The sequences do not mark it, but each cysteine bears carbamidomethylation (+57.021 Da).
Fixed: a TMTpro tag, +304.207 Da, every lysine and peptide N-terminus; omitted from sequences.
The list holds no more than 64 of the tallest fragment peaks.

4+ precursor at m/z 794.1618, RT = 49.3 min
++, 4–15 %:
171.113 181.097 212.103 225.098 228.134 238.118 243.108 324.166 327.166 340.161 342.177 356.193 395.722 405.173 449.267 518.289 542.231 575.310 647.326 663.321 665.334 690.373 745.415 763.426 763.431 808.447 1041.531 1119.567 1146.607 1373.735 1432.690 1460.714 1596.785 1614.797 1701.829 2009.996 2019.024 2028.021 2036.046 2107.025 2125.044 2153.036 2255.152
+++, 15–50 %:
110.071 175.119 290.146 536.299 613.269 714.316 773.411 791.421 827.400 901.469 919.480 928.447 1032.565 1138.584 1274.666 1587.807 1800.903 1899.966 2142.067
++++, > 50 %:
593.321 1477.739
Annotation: y1+ at 175.119, y2+ at 290.146, y3+ at 405.173, y4+ at 542.231, y5+ at 613.269, y6+ at 714.316, y7+ at 827.400, y8+ at 928.447, y9+ at 1041.531, y10+ at 1138.584, y13+ at 1477.739, y14+ at 1614.797, y15+ at 1701.829, y16+ at 1800.903, y17+ at 1899.966, y18+ at 2028.021, y19+ at 2142.067, y20+ at 2255.152, b2+ at 449.267, b3+ at 536.299, b4+ at 593.321, b5+ at 690.373, b6+ at 791.421, b7+ at 919.480, b8+ at 1032.565, b9+ at 1146.607, b10+ at 1274.666, b11+ at 1373.735, b17+ at 2036.046, y13-NH3+ at 1460.714, y14-H2O+ at 1596.785, y18-H2O+ at 2009.996, y19-NH3+ at 2125.044, y20-NH3++ at 1119.567, b3-H2O+ at 518.289, b4-H2O+ at 575.310, b6-H2O+ at 773.411, b7-H2O+ at 901.469, b17-NH3+ at 2019.024, a6+ at 763.426, internal-PN at 212.103, internal-SH at 225.098, internal-IN at 228.134, internal-NQ at 243.108, internal-VSH at 324.166, internal-PTQ at 327.166, internal-PNQ at 340.161, internal-NQV at 342.177, internal-QIN at 356.193, immonium H at 110.071
Candidate sequences:
1. GSSGPTQINQVVSHPNQPLTITAHDDR: 99%
Error: -0.2 ppm

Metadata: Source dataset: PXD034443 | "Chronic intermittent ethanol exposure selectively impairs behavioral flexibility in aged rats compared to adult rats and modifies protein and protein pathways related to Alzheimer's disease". This one is from Rattus norvegicus. Sample details: material: hippocampus; time: young adult (8 weeks old at start); tmt mix: ethanol gavage and water gavage rats; fraction: 20. Digestion of the proteins employed trypsin. Source instrument: Q Exactive HF.